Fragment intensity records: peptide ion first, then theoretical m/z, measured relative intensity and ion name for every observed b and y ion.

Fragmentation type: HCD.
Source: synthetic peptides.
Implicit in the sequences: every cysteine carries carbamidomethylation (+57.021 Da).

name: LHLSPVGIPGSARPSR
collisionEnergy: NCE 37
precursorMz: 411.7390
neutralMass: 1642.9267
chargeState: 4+
x: [175.1190, 251.1503, 274.6632, 276.4876, 293.6746, 337.1906, 359.2037, 364.2343, 365.7014, 414.2278, 451.2664, 470.7698, 499.2805, 548.3191, 704.4090, 730.3954, 827.4482]
y: [100, 260, 10, 80, 20, 40, 110, 150, 250, 1000, 220, 10, 120, 30, 100, 20, 20]
ion: ["y1+", "b2+", "b5++", "y8+++", "y5++", "y6++", "y3+", "b3+", "y7++", "y8++", "b4+", "y9++", "y10++", "b5+", "b7+", "y7+", "y8+"]

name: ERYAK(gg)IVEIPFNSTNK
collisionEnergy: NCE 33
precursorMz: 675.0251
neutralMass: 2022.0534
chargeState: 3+
x: [147.1128, 261.1557, 286.1510, 362.2034, 381.6983, 404.2034, 438.2403, 449.2354, 460.7455, 487.7745, 520.2514, 552.2958, 563.2784, 710.3468, 762.3893, 807.3995, 831.4359, 875.4734, 920.4836, 974.5418, 1049.5262, 1103.5844, 1148.5946, 1216.6685]
y: [40, 60, 30, 50, 50, 200, 50, 80, 10, 40, 120, 40, 150, 130, 200, 1000, 20, 180, 120, 60, 110, 260, 40, 60]
ion: ["y1+", "y2+", "b2+", "y3+", "b5++", "y7++", "b6++", "y4+", "y8++", "b7++", "b4+", "b8++", "y5+", "y6+", "b5+", "y7+", "b13++", "b6+", "y8+", "b7+", "y9+", "b8+", "y10+", "b9+"]

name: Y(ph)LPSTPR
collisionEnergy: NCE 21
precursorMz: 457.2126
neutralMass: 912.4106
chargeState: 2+
x: [272.1717, 279.1557, 335.6978, 357.1210, 373.2194, 460.2514, 557.3042]
y: [30, 530, 20, 160, 20, 40, 1000]
ion: ["y2+", "y5++", "y6++", "b2+", "y3+", "y4+", "y5+"]

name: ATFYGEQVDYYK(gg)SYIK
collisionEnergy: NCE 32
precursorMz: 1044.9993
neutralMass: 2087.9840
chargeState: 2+
x: [147.1128, 173.0921, 260.1969, 320.1605, 423.2602, 483.2238, 510.2922, 540.2453, 669.2878, 752.4301, 797.3464, 803.8910, 885.4227, 896.4149, 915.4935, 958.9569, 1011.4418, 1078.5568, 1193.5837, 1292.6521, 1420.7107, 1549.7533, 1606.7748, 1769.8381]
y: [200, 120, 150, 160, 150, 60, 540, 40, 100, 500, 90, 20, 60, 50, 490, 30, 30, 490, 1000, 530, 290, 150, 510, 90]
ion: ["y1+", "b2+", "y2+", "b3+", "y3+", "b4+", "y4+", "b5+", "b6+", "y5+", "b7+", "y12++", "y13++", "b8+", "y6+", "y14++", "b9+", "y7+", "y8+", "y9+", "y10+", "y11+", "y12+", "y13+"]

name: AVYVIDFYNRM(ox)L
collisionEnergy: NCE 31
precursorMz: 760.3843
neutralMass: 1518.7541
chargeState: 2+
x: [171.1128, 279.1373, 334.1761, 433.2445, 435.2384, 544.2657, 546.3286, 549.2814, 712.3447, 859.4131, 974.4400, 1087.5240, 1186.5925, 1241.6313, 1349.6559]
y: [240, 40, 1000, 300, 70, 30, 20, 120, 210, 300, 610, 630, 190, 30, 100]
ion: ["b2+", "y2+", "b3+", "b4+", "y3+", "y8++", "b5+", "y4+", "y5+", "y6+", "y7+", "y8+", "y9+", "b10+", "y10+"]

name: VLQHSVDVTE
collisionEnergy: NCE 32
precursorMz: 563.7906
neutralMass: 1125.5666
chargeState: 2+
x: [148.0604, 213.1598, 249.1081, 341.2183, 390.2060, 478.2773, 490.2640, 565.3093, 664.3777, 779.4046, 878.4730, 979.5208]
y: [860, 60, 840, 50, 100, 160, 60, 250, 140, 1000, 510, 70]
ion: ["y1+", "b2+", "y2+", "b3+", "b7++", "b4+", "b9++", "b5+", "b6+", "b7+", "b8+", "b9+"]

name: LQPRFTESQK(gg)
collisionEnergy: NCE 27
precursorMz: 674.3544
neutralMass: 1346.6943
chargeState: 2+
x: [242.1499, 261.1557, 389.2143, 476.2463, 553.7831, 605.2889, 642.3722, 706.3366, 743.4199, 853.4050, 872.4625, 959.4945, 1087.5531, 1106.5588]
y: [370, 480, 60, 130, 390, 20, 50, 30, 80, 40, 280, 140, 590, 1000]
ion: ["b2+", "y1+", "y2+", "y3+", "y8++", "y4+", "b5+", "y5+", "b6+", "y6+", "b7+", "b8+", "b9+", "y8+"]

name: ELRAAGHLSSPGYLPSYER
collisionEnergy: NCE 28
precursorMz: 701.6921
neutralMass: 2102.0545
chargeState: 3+
x: [175.1190, 243.1339, 326.1585, 368.1985, 424.7405, 468.2565, 511.7725, 541.2693, 554.2569, 560.2989, 584.7853, 588.8096, 598.3307, 651.3097, 670.3413, 726.8834, 735.3896, 764.3937, 848.4737, 927.4570, 935.5057, 984.4785, 1022.5378, 1081.5312, 1168.5634, 1255.5953, 1368.6794]
y: [93, 37, 93, 871, 500, 685, 444, 537, 37, 37, 130, 204, 111, 981, 389, 315, 444, 278, 93, 148, 111, 241, 315, 1000, 315, 333, 19]
ion: ["y1+", "b2+", "y5++", "b7++", "b8++", "b9++", "b10++", "y9++", "y4+", "b11++", "y10++", "b12++", "b6+", "y5+", "b13++", "b14++", "b7+", "y6+", "b8+", "y7+", "b9+", "y8+", "b10+", "y9+", "y10+", "y11+", "y12+"]

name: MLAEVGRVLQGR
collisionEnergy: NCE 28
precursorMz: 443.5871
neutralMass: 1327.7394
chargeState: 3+
x: [245.1318, 316.1689, 393.2407, 442.7749, 507.2962, 542.8147, 599.3568]
y: [60, 10, 30, 100, 120, 1000, 380]
ion: ["b2+", "b3+", "y7++", "y8++", "y9++", "y10++", "y11++"]

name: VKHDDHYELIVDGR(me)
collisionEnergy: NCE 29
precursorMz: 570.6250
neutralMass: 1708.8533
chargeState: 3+
x: [189.1346, 228.1707, 246.1561, 361.1830, 365.2296, 366.6748, 448.2065, 460.2514, 480.2565, 512.7278, 558.2958, 569.2698, 573.3355, 595.2834, 615.8093, 625.8118, 673.3228, 675.3461, 686.4196, 732.3423, 732.8595, 741.8522, 805.8997, 815.4622, 895.4057, 978.5255, 1024.4482, 1115.5844, 1137.5323, 1230.6113]
y: [30, 140, 380, 140, 10, 70, 180, 390, 20, 380, 50, 410, 330, 10, 50, 150, 100, 20, 320, 70, 120, 1000, 40, 230, 20, 80, 40, 30, 50, 20]
ion: ["y1+", "b2+", "y2+", "y3+", "b3+", "b6++", "b7++", "y4+", "b4+", "b8++", "y9++", "b9++", "y5+", "b5+", "y10++", "b10++", "y11++", "b11++", "y6+", "b6+", "b12++", "y12++", "y13++", "y7+", "b7+", "y8+", "b8+", "y9+", "b9+", "y10+"]

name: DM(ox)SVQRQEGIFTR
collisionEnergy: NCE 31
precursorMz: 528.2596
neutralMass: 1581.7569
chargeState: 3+
x: [175.1190, 263.0696, 276.1666, 350.1017, 367.1685, 423.2350, 503.7751, 536.3191, 567.8044, 593.3406, 617.3386, 660.8546, 722.3832, 850.4418]
y: [30, 130, 20, 30, 10, 100, 110, 30, 320, 130, 220, 1000, 40, 30]
ion: ["y1+", "b2+", "y2+", "b3+", "b6++", "y3+", "y8++", "y4+", "y9++", "y5+", "y10++", "y11++", "y6+", "y7+"]

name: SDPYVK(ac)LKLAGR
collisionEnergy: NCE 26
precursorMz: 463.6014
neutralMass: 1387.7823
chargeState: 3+
x: [203.0663, 303.1775, 414.2767, 416.2616, 463.8109, 544.3566, 545.3426, 593.8690, 657.4406, 827.5461, 926.6146]
y: [134, 45, 60, 75, 343, 45, 343, 1000, 45, 45, 30]
ion: ["b2+", "y3+", "y7++", "y4+", "y8++", "y5+", "y9++", "y10++", "y6+", "y7+", "y8+"]

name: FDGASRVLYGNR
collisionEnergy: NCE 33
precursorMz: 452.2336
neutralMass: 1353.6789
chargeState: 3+
x: [175.1190, 263.1026, 320.1241, 346.1833, 439.2538, 482.7698, 509.2467, 518.2883, 546.7991, 604.3126, 622.3307, 721.3992]
y: [130, 60, 20, 40, 10, 70, 90, 50, 1000, 610, 60, 50]
ion: ["y1+", "b2+", "b3+", "y3+", "y7++", "y8++", "y4+", "y9++", "y10++", "y11++", "y5+", "y6+"]